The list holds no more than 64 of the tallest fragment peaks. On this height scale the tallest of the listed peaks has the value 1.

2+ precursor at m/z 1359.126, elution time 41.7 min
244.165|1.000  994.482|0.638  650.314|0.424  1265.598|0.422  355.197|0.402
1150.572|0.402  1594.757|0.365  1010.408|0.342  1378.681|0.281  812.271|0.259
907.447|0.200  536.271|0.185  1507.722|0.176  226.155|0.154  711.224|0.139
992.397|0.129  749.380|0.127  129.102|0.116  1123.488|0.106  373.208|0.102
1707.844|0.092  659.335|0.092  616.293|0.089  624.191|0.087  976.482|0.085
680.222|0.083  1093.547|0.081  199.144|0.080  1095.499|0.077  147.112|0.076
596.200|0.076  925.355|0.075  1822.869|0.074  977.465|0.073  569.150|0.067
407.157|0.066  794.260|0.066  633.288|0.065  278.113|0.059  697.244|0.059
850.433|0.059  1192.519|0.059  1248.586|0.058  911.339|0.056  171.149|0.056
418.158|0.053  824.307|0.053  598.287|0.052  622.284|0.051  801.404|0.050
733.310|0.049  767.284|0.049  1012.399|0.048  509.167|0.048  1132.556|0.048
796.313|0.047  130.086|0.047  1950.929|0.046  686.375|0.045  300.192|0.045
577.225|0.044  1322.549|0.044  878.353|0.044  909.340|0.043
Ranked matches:
#1 VVTSDNC[+47.9847]KDLSEIDGVSGTVNYEPK, 0.80
#2 anything else, 0.20
Interpreted peaks: y1-H2O = 129.102; y1-NH3 = 130.086; y1 = 147.112; a2 = 171.149; b2 = 199.144; y2-H2O = 226.155; y2 = 244.165; internal-NY = 278.113; b3 = 300.192; y3-H2O = 355.197; y3 = 373.208; internal-NYE = 407.157; internal-TSDN = 418.158; internal-DNC[+47.9847]K = 509.167; y4 = 536.271; b6-H2O = 598.287; b6 = 616.293; y5-NH3 = 633.288; y5 = 650.314; y6 = 749.380; b7 = 767.284; y7 = 850.433; b8-NH3 = 878.353; y8 = 907.447; y9-H2O = 976.482; y9-NH3 = 977.465; b9-H2O = 992.397; y9 = 994.482; b9 = 1010.408; y10 = 1093.547; a10 = 1095.499; b10 = 1123.488; y11-H2O = 1132.556; y11 = 1150.572; b11-H2O = 1192.519; y12 = 1265.598; b12-NH3 = 1322.549; y13 = 1378.681; y14 = 1507.722; y15 = 1594.757; y16 = 1707.844; y17 = 1822.869

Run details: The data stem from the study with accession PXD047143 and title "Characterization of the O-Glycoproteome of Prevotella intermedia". Taxonomy: Prevotella intermedia ATCC 25611 = DSM 20706. Prevotella intermedia was fractionated into membrane, soluble, detergent-extracted inner membrane and outer membrane vesicle samples to characterise its O-glycoproteome. Some membrane and vesicle samples were partially deglycosylated with trifluoromethanesulfonic acid. Proteins were separated by SDS-PAGE into 12 gel segments, digested and analysed by LC-MS/MS. For digestion, trypsin was used. The mass spectrometer was Orbitrap Fusion Lumos.